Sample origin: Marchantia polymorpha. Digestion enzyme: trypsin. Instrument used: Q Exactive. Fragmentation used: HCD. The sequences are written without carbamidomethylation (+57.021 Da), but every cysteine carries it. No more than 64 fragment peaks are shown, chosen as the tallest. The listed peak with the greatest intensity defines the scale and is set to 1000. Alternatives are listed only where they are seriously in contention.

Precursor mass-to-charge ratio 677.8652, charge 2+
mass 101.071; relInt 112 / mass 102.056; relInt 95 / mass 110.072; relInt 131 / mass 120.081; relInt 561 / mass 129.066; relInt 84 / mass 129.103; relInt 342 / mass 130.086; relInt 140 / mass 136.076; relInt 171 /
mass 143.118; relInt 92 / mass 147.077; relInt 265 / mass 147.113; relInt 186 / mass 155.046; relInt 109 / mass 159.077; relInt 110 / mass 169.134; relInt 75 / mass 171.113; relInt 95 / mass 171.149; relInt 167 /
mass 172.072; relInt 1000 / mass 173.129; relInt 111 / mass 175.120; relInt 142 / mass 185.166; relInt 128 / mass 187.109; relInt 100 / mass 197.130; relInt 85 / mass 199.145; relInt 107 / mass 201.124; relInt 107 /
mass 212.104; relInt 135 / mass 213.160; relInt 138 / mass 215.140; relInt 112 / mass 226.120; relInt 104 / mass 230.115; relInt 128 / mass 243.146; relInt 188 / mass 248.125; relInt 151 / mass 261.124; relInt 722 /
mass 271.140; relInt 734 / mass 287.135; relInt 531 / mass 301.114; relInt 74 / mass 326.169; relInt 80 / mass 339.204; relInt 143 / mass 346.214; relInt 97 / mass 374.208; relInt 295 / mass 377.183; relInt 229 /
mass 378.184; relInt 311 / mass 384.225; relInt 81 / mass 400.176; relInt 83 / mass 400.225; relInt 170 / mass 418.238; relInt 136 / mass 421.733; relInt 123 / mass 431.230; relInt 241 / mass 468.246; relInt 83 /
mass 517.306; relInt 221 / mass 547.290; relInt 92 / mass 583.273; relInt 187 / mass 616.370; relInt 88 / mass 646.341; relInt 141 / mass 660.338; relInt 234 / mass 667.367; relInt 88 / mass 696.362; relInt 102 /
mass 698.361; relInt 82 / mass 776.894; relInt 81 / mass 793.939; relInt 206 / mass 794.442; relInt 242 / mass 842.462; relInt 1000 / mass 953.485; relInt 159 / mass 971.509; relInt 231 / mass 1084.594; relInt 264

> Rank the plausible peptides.
#1 GNVLEPVEQELK	near certain, 99%

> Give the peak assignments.
147.113	y1
517.306	y4
646.341	y5
842.462	y7
421.733	y7^2
971.509	y8
1084.594	y9
172.072	b2
271.140	b3
384.225	b4
129.103	y1-H2O
130.086	y1-NH3
953.485	y8-H2O
155.046	b2-NH3
243.146	a3
326.169	internal-EPV
583.273	internal-PVEQE
696.362	internal-PVEQEL
101.071	Imm-Q
102.056	Imm-E

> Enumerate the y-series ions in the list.
y1, y4, y5, y7, y8 and y9.